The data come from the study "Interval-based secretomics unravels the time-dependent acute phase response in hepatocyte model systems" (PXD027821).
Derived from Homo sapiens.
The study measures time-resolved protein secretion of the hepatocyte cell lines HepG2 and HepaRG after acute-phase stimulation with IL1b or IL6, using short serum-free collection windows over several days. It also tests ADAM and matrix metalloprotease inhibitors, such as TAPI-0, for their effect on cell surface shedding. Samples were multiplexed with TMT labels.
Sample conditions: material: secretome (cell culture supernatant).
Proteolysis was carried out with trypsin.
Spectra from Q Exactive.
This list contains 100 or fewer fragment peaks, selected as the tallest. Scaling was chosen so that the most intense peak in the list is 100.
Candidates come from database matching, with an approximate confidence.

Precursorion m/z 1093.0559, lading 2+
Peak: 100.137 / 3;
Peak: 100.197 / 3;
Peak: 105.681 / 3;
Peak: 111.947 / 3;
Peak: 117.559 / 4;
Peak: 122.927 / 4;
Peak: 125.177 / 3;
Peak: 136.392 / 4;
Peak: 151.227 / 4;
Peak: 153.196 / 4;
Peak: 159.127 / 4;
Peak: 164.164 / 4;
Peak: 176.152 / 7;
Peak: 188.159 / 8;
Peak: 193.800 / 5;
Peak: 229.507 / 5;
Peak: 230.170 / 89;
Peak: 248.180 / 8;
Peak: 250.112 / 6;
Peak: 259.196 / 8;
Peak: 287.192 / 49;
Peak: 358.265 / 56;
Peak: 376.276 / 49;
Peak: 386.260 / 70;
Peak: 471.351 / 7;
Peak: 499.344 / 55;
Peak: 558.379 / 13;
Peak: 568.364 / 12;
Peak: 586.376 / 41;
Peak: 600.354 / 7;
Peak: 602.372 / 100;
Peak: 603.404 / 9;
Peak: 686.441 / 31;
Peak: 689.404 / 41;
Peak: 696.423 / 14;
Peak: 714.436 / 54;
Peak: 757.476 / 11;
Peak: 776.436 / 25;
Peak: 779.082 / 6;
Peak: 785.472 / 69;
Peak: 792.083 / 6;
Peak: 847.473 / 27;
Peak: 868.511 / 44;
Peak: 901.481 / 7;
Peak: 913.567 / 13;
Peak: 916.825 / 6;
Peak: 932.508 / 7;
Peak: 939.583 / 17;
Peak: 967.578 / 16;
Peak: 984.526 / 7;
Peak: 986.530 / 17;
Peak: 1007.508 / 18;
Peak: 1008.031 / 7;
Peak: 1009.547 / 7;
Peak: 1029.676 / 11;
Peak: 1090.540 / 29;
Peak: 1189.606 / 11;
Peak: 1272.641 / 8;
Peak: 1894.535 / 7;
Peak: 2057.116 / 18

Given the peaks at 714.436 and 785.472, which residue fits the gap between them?
The match is alanine (A): gap 71.036, residue mass 71.037.

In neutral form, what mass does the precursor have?
2184.097 Da, where the mass equals 2 times (m/z − 1.00728).

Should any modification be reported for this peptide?
The answer is yes: a TMT 6/10/11-plex tag on the N-terminus, oxidation on M7, oxidation on M9, carbamidomethylation on C10 and a TMT 6/10/11-plex tag on K16.

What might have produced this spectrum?
[TMT6plex]-GVLSQAM[Oxidation]VM[Oxidation]C[Carbamidomethyl]ASSPEK[TMT6plex]
Certainty: 99%

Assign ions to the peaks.
- tag ion, 230.170
- a1, 259.196
- b1, 287.192
- a2, 358.265
- y1, 376.276
- b2, 386.260
- a3, 471.351
- b3, 499.344
- a4, 558.379
- b4-H2O, 568.364
- b4, 586.376
- y3, 602.372
- a5, 686.441
- y4, 689.404
- b5-H2O, 696.423
- b5, 714.436
- a6, 757.476
- y5, 776.436
- b6, 785.472
- y6, 847.473
- b7-CH4SO, 868.511
- b7, 932.508
- b8-CH4SO, 967.578
- y7, 1007.508
- y8-CH4SO, 1090.540
- y9-CH4SO, 1189.606

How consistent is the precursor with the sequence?
Computed m/z 1093.0570, giving -1.0 ppm error.

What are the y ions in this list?
y1, y3, y4, y5, y6 and y7.

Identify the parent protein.
Aminoacyl tRNA synthase complex-interacting multifunctional protein 1 (AIMP1, Q12904), residues 220 to 235.